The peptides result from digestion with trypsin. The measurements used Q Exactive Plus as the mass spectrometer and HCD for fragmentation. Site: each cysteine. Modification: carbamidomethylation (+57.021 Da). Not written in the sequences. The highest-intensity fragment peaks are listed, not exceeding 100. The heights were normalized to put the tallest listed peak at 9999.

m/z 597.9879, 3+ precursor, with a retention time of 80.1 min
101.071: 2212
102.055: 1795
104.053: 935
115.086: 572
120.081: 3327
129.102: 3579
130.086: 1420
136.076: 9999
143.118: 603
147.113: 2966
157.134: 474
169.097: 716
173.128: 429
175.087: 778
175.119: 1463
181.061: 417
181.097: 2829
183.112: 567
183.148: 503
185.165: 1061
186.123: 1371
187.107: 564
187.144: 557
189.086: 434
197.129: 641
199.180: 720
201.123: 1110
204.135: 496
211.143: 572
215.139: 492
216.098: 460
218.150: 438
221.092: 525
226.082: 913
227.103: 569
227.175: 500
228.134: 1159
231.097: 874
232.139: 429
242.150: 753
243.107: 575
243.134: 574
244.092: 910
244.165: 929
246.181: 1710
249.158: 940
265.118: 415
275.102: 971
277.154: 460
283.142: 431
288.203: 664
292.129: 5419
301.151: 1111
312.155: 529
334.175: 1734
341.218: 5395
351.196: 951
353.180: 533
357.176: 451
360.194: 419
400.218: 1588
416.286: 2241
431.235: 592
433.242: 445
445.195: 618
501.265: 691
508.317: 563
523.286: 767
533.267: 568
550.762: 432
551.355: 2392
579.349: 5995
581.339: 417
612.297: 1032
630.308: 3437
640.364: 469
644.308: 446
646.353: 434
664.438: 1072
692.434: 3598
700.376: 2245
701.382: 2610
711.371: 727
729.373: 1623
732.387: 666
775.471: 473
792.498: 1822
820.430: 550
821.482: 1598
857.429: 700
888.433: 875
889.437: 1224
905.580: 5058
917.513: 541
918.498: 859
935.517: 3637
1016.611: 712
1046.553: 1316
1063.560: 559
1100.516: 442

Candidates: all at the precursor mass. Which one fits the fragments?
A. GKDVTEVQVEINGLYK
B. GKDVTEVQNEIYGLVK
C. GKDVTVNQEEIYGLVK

GKDVTEVQNEIYGLVK (B).

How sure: near certain
Labelled peaks: immonium Q at 101.07 | immonium E at 102.06 | y1-H2O+ at 129.10 | y1-NH3+ at 130.09 | immonium Y at 136.08 | y1+ at 147.11 | b2-NH3+ at 169.10 | b2+ at 186.12 | y2+ at 246.18 | b3-H2O+ at 283.14 | b3+ at 301.15 | internal IYG at 334.18 | internal EVQ at 357.18 | b4+ at 400.22 | y4+ at 416.29 | internal YGLV at 433.24 | internal DVTE at 445.20 | b5+ at 501.27 | y9-H2O++ at 523.29 | b10++ at 550.76 | y5+ at 579.35 | b6-H2O+ at 612.30 | b6+ at 630.31 | y11++ at 646.35 | y6+ at 692.43 | a7+ at 701.38 | b7-H2O+ at 711.37 | b7+ at 729.37 | y7+ at 821.48 | b8+ at 857.43 | y8-H2O+ at 917.51 | y8-NH3+ at 918.50 | y8+ at 935.52 | y9-NH3+ at 1046.55 | b10+ at 1100.52
Probable second peptide in the scan: YQIQIPLPPK [z=2] - y2+ at 244.17 | b2+ at 292.13 | y3+ at 341.22 | b4+ at 533.27 | y5+ at 551.36 | y6+ at 664.44 | y7+ at 792.50 | y8+ at 905.58